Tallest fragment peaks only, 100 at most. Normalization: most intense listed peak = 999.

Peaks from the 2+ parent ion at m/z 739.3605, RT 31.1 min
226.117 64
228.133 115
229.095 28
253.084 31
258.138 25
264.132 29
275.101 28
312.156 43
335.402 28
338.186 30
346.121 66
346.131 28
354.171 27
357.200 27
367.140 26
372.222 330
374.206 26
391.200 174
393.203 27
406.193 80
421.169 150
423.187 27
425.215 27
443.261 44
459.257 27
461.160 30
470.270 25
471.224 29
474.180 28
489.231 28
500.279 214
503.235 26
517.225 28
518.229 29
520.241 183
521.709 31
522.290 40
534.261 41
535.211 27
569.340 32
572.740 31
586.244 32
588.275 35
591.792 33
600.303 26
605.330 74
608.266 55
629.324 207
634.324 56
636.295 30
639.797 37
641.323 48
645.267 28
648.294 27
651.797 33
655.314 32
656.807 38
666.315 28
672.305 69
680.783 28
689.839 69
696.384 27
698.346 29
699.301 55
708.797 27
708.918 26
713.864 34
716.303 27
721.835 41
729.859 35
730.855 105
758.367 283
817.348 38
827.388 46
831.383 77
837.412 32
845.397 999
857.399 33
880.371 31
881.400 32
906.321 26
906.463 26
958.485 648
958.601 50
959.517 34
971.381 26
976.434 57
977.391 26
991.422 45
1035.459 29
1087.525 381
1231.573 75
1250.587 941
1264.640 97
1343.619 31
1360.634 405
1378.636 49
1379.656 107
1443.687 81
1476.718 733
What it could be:
- VQYELSEEGAPQK, probability 0.99
Modified residues: none; Mass error: -2.2 ppm; Bond coverage: 10 of 12; Protein match: Fibronectin (LOC113044581, A0A6P6JME4); Residues whose order the peaks leave open: P11-K13
Peak annotations:
226.117 PQ internal
228.133 b2+
346.121 SEE internal
372.222 y3+
391.200 b3+
421.169 QYE internal
443.261 y4+
471.224 y9-NH3++
500.279 y5+
520.241 b4+
629.324 y6+
689.839 y12++
730.855 prec-NH3++
758.367 y7+
827.388 y8-H2O+
831.383 b7-H2O+
845.397 y8+
958.485 y9+
1035.459 b9+
1087.525 y10+
1250.587 y11+
1360.634 y12-H2O+
1378.636 y12+

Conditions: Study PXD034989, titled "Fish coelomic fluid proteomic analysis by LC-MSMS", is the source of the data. The proteins were cleaved with trypsin. The instrument used was timsTOF Pro.